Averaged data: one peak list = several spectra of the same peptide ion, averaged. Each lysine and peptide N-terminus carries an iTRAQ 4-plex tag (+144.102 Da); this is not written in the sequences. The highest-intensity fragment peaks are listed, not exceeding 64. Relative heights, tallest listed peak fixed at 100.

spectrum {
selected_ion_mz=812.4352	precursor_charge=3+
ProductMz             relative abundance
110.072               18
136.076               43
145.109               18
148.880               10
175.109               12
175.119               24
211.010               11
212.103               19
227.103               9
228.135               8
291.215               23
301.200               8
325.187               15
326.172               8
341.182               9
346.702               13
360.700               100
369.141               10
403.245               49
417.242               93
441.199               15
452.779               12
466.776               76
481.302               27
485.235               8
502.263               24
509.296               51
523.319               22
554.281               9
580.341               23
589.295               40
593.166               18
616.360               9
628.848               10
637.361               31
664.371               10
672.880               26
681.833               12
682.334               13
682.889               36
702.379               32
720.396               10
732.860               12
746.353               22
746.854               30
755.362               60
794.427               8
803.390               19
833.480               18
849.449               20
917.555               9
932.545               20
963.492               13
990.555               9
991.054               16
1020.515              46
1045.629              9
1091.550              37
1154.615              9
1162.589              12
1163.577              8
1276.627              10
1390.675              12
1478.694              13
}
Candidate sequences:
#1 VAGHPNIVINNAAGNFISPTER (0.99)
Mods: only the fixed ones | Share of listed intensity explained: 62% | Bond coverage: 15 of 21
Assignments:
175.119,y1
502.263,y4
589.295,y5
702.379,y6
849.449,y7
963.492,y8
1020.515,y9
1091.550,y10
1162.589,y11
1276.627,y12
1390.675,y13
509.296,b4
720.396,b6
360.700,b6++
833.480,b7
417.242,b7++
932.545,b8
466.776,b8++
1045.629,b9
523.319,b9++
580.341,b10++
637.361,b11++
672.880,b12++
485.235,y4-NH3
628.848,b11-NH3++
664.371,b12-NH3++
481.302,a4
212.103,PN internal
228.135,NI internal
325.187,PNI internal
110.072,imm(H)
145.109,cleaved tag
1163.577,y11 isotope

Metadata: Species: Plasmodium falciparum. Fragment ions were generated by HCD.